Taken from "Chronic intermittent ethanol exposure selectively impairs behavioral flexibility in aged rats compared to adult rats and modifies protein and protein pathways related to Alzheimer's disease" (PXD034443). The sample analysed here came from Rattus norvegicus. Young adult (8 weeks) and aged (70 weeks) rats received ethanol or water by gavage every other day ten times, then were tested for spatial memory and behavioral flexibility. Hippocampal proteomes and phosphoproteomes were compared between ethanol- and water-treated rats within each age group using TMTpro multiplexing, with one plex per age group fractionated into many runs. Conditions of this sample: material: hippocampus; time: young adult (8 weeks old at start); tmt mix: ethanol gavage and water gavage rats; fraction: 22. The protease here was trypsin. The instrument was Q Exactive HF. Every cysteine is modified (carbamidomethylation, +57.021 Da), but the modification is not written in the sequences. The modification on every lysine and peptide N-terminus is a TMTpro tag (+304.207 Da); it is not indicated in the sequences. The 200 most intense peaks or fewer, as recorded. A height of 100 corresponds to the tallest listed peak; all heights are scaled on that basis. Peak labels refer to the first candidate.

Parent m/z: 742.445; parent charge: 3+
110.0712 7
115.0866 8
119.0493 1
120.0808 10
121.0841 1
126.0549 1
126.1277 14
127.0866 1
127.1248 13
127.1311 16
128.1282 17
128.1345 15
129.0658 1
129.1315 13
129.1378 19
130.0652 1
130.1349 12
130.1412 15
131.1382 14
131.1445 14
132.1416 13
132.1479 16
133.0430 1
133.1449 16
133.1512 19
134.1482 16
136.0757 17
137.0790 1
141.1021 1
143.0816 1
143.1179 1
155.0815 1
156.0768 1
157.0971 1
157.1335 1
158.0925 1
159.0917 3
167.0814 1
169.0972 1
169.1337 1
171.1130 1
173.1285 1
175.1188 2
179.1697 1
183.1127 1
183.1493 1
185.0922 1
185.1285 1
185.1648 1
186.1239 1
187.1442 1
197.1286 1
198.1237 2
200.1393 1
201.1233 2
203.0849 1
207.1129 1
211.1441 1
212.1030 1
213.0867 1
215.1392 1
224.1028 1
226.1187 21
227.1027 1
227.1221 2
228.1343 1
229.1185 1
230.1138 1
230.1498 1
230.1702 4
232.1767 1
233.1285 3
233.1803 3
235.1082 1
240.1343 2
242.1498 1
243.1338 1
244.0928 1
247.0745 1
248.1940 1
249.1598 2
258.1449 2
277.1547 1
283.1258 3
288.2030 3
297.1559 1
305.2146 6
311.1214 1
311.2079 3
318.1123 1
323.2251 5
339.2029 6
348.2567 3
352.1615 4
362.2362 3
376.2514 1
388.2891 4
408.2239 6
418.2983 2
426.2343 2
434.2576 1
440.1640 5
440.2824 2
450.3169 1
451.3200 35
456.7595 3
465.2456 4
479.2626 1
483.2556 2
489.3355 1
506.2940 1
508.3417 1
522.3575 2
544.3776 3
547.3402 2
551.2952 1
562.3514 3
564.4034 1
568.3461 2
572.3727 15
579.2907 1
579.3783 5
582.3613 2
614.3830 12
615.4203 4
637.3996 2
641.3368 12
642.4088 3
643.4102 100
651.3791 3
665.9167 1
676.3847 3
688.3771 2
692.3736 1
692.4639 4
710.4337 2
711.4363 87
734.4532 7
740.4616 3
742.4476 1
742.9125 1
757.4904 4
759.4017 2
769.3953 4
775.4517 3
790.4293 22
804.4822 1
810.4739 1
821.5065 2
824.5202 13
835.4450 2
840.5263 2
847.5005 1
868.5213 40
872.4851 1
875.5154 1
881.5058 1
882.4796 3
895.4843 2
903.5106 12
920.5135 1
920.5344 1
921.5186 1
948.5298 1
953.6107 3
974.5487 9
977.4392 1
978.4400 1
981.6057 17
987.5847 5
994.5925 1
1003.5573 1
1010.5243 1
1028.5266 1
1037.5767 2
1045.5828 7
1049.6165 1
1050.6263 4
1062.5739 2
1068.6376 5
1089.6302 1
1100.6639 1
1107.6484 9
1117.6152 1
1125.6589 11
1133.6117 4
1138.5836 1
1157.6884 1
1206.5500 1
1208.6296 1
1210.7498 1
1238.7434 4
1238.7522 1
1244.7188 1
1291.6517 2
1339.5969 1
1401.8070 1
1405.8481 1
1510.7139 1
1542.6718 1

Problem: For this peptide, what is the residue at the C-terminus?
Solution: That is lysine (K).

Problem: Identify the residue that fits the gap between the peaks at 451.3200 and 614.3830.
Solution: A gap of 163.0630 fits tyrosine (Y), residue mass 163.0633.

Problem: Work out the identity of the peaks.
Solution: tag reporter (126.1277), tag reporter (127.1248), tag reporter (127.1311), tag reporter (128.1282), tag reporter (128.1345), tag reporter (129.1315), tag reporter (129.1378), tag reporter (130.1349), tag reporter (130.1412), tag reporter (131.1382), tag reporter (131.1445), tag reporter (132.1416), tag reporter (132.1479), tag reporter (133.1449), tag reporter (133.1512), tag reporter (134.1482), imm Y (136.0757), imm Y isotope (137.0790), internal AP-CO (141.1021), internal GL-CO (143.1179), internal LA-CO (157.1335), internal AP (169.0972), internal GL (171.1130), internal IS-CO (173.1285), internal IS-H2O (183.1127), internal PL-CO (183.1493), internal LA (185.1285), internal PQ-CO (198.1237), internal IS (201.1233), internal PL (211.1441), internal PQ (226.1187), internal PQ isotope (227.1221), internal ISG-H2O (240.1343), internal QI (242.1498), internal LY-CO (249.1598), internal ISG (258.1449), internal LY (277.1547), internal APQ (297.1559), whole tag (305.2146), internal PQI (339.2029), b1 (362.2362), internal PQIS (426.2343), y1 (451.3200), internal PQISG (483.2556), a3 (544.3776), b3 (572.3727), y2 (614.3830), b4 (643.4102), y3 (711.4363), b5 (740.4616), prec³⁺ (742.4476), y4 (824.5202), a6 (840.5263), b6 (868.5213), y13-NH3²⁺ (875.5154), a7 (953.6107), b7 (981.6057), y5 (987.5847), b8-H2O (1050.6263), b8 (1068.6376), y6 (1100.6639), b9-H2O (1107.6484), b9 (1125.6589), y7 (1157.6884), a10 (1210.7498), b10 (1238.7434), y8 (1244.7188), b11 (1401.8070)

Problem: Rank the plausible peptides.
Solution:
1. GPLAPQISGLYLPYK [near certain]
Probable co-eluting peptide: ELENLAAMDLELQK/3 at m/z 742.42, with b2 (547.3402), y2 (579.3783), b3 (676.3847), y3 (692.4639), b4 (790.4293), y4 (821.5065), b5 (903.5106), b6 (974.5487), b7 (1045.5828), y6 (1049.6165), b9 (1291.6517)